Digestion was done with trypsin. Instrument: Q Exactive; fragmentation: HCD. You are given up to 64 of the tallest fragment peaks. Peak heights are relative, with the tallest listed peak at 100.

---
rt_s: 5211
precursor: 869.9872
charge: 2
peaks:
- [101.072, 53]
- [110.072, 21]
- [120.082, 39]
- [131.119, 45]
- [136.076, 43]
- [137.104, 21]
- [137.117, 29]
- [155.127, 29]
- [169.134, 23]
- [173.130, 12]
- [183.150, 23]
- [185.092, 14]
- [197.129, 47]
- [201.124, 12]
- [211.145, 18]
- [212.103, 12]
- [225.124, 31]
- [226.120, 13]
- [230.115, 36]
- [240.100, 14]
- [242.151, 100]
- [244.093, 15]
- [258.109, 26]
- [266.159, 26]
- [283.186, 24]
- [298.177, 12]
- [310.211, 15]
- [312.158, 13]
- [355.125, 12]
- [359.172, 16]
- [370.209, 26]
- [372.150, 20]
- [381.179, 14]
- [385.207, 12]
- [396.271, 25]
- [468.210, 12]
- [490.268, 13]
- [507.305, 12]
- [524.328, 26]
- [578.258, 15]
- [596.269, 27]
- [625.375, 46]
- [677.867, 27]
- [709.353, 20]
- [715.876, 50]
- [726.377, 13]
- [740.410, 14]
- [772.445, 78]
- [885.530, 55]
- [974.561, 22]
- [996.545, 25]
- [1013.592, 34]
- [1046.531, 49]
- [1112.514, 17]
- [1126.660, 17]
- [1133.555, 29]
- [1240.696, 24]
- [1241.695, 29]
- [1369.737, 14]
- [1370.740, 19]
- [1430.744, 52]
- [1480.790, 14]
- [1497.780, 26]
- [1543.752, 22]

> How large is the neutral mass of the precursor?
The expression (m/z − 1.00728) × 2 evaluates to 1737.960 Da.

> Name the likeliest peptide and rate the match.
LQQENLQIFTQLQK(+8)
Reliability: very high, 99%

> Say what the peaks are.
101.072 imm. Q | 120.082 imm. F | 137.117 y1-H2O | 155.127 y1 | 212.103 int(TQ-H2O) | 225.124 b2-NH3 | 230.115 int(TQ) | 240.100 int(QE-H2O) | 242.151 b2 | 244.093 int(EN) | 258.109 int(QE) | 266.159 y2-NH3 | 283.186 y2 | 370.209 b3 | 372.150 int(QEN) | 396.271 y3 | 490.268 int(QIFT) | 507.305 y8²⁺ | 524.328 y4 | 596.269 b5-NH3 | 625.375 y5 | 709.353 b6-NH3 | 726.377 b6 | 740.410 y12-H2O²⁺ | 772.445 y6 | 885.530 y7 | 1013.592 y8 | 1126.660 y9 | 1480.790 y12-NH3

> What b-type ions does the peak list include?
b2, b3 and b6.